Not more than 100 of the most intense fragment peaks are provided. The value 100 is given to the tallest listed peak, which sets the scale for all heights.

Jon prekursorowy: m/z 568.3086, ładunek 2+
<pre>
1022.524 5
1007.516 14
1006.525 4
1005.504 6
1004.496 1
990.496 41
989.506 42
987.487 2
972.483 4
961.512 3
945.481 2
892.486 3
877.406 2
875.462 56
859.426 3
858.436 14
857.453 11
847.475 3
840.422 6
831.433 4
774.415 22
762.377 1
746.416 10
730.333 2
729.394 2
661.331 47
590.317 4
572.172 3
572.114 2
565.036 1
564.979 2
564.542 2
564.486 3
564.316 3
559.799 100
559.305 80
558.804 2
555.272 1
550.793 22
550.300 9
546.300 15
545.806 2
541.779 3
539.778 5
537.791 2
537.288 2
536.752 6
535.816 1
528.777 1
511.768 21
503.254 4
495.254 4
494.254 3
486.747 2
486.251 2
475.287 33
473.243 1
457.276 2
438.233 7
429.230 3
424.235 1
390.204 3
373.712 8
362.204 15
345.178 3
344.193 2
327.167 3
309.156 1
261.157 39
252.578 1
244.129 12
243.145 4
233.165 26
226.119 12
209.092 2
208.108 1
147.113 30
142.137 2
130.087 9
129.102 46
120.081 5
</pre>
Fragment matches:
120.081  imm. F
129.102  y1-H2O
130.087  y1-NH3
147.113  y1
233.165  a2
243.145  y2-H2O
244.129  y2-NH3
261.157  b2
344.193  y3-H2O
345.178  y3-NH3
362.204  y3
373.712  y6²⁺
390.204  b3
429.230  b7-H2O²⁺
438.233  b7²⁺
457.276  y4-H2O
475.287  y4
486.251  b8-H2O²⁺
486.747  b8-NH3²⁺
495.254  b8²⁺
503.254  y8-NH3²⁺
511.768  y8²⁺
546.300  b4
559.305  precursor-H2O²⁺
559.799  precursor-NH3²⁺
590.317  y5
661.331  b5
729.394  y6-NH3
746.416  y6
774.415  b6
857.453  b7-H2O
858.436  b7-NH3
875.462  b7
961.512  a8
972.483  b8-NH3
989.506  b8
1005.504  y8-NH3
1022.524  y8
Peptide matches:
- LFERDLTNK, 99%
Modified residues: none
Intensity explained: 79%
Bond coverage: 8 of 8
Observed mass: 1134.603 Da
Order taken from the database: none

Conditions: The sample: run type: standard. Fragmentation technique: HCD. Source: synthetic peptides.